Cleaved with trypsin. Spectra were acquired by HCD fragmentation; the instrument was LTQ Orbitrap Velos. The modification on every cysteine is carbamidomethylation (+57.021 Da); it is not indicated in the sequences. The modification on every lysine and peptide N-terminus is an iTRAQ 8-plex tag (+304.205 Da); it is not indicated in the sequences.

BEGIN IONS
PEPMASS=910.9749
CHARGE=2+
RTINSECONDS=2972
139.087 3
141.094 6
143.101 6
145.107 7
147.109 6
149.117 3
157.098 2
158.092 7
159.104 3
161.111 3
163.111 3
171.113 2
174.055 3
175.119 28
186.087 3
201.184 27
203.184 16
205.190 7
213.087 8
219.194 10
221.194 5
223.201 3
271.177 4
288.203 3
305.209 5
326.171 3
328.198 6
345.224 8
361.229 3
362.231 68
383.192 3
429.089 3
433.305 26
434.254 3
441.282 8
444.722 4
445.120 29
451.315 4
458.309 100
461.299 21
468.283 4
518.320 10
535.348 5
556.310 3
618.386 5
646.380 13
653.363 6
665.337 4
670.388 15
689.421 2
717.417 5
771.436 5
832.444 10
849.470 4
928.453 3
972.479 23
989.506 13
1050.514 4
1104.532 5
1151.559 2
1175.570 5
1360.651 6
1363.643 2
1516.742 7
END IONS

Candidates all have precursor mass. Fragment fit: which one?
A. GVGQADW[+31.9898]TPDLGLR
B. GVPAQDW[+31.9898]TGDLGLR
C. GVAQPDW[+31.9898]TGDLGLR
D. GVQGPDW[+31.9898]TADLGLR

A, that is, GVGQADW[+31.9898]TPDLGLR. The b and y ions that match come to 19 for A, 8 for B, 8 for C and 10 for D.

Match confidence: 90%
Ions assigned: 157.10 -> int VG, 158.09 -> y1-NH3, 171.11 -> int LG, 175.12 -> y1, 186.09 -> int GQ, 213.09 -> int PD, 271.18 -> y2-NH3, 288.20 -> y2, 305.21 -> whole tag, 326.17 -> int PDL, 328.20 -> y3-NH3, 345.22 -> y3, 362.23 -> b1, 383.19 -> int PDLG, 433.31 -> a2, 441.28 -> y4-NH3, 458.31 -> y4, 461.30 -> b2, 518.32 -> b3, 556.31 -> y5-NH3, 618.39 -> a4, 646.38 -> b4, 653.36 -> y6-NH3, 670.39 -> y6, 689.42 -> a5, 717.42 -> b5, 771.44 -> y7, 832.44 -> b6, 972.48 -> y8-NH3, 989.51 -> y8, 1050.51 -> b7, 1104.53 -> y9, 1151.56 -> b8, 1175.57 -> y10, 1360.65 -> y12, 1363.64 -> b10